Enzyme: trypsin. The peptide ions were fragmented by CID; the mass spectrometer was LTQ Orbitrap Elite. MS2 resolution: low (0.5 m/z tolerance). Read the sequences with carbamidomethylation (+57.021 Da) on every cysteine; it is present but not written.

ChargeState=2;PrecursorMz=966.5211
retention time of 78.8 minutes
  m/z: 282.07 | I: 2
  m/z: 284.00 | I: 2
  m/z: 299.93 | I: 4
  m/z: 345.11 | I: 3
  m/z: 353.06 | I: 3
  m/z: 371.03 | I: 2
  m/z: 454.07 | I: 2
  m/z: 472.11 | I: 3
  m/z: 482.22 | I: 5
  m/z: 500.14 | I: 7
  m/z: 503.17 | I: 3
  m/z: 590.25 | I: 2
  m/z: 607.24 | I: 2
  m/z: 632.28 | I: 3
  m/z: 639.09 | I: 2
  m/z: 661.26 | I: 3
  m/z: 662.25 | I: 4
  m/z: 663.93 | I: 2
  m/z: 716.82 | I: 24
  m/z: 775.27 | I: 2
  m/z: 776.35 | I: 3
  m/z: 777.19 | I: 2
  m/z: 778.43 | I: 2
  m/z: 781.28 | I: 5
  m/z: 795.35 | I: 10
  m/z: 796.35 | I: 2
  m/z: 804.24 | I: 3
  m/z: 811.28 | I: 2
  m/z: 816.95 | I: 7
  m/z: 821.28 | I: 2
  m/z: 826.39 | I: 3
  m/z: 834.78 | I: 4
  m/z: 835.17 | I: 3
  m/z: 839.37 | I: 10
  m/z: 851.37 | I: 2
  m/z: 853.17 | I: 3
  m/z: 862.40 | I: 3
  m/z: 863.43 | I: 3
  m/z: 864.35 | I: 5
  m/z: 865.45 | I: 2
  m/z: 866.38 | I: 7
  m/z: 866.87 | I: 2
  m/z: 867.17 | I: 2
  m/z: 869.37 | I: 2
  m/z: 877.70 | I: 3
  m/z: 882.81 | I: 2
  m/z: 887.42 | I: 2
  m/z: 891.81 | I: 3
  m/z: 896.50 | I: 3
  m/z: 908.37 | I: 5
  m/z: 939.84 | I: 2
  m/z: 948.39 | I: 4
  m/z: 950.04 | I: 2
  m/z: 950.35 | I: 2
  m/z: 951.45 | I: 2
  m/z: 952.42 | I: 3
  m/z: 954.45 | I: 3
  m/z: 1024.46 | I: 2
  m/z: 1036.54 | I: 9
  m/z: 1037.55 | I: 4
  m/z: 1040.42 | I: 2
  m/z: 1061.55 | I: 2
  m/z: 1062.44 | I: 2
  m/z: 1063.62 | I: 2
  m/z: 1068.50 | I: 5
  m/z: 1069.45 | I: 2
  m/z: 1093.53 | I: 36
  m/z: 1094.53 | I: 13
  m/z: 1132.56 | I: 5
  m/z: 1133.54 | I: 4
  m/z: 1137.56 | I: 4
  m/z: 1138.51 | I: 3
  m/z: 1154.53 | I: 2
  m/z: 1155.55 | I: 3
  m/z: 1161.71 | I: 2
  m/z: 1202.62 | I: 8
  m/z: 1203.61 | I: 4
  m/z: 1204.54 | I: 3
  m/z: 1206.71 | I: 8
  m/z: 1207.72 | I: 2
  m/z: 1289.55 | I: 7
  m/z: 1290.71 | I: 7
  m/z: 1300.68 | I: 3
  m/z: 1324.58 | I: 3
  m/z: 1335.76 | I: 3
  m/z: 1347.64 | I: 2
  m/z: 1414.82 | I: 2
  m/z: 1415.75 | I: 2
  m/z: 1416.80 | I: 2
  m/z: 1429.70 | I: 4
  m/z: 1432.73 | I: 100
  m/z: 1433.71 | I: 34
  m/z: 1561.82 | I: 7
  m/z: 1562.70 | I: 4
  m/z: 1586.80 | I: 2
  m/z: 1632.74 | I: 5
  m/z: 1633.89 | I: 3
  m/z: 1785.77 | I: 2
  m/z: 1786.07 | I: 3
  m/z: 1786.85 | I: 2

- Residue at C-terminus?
  Residue: lysine (K).

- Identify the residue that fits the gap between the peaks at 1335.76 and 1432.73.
  Difference 96.97, in line with proline (P) (residue mass 97.05).

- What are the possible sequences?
  1. SIVAEPEIGQIYEGTVVK - 99%

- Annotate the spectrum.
  y13 at 1432.73, y10 at 1093.53, y13 isotope at 1433.71, y13++ at 716.82, y10 isotope at 1094.53, y7 at 795.35, b8 at 839.37, y9 at 1036.54, y11 at 1206.71, y16++ at 866.38, y14 at 1561.82, y15++ at 816.95, b5 at 500.14, b5-H2O at 482.22, y15 at 1632.74, y8 at 908.37, b11 at 1137.56, b13 at 1429.70, y14 isotope at 1562.70, y9 isotope at 1037.55, b4-H2O at 353.06, y5 at 503.17, b9 at 896.50, b11 isotope at 1138.51, b12 at 1300.68, y15 isotope at 1633.89, y3 at 345.11, y12 at 1335.76, y6 at 632.28, y7-NH3 at 778.43, b17 at 1785.77, y7 isotope at 796.35, y13-NH3 isotope at 1416.80, y11 isotope at 1207.72, y13-NH3 at 1415.75, b10 at 1024.46, b3-H2O at 282.07

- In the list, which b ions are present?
  b5, b8, b9, b10, b11, b12, b13 and b17.

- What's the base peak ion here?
  The signal at m/z 1432.73 corresponds to y13, namely the last 13 residues (PEIGQIYEGTVVK), charge 1+.

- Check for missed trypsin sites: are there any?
  Missed cleavages: none.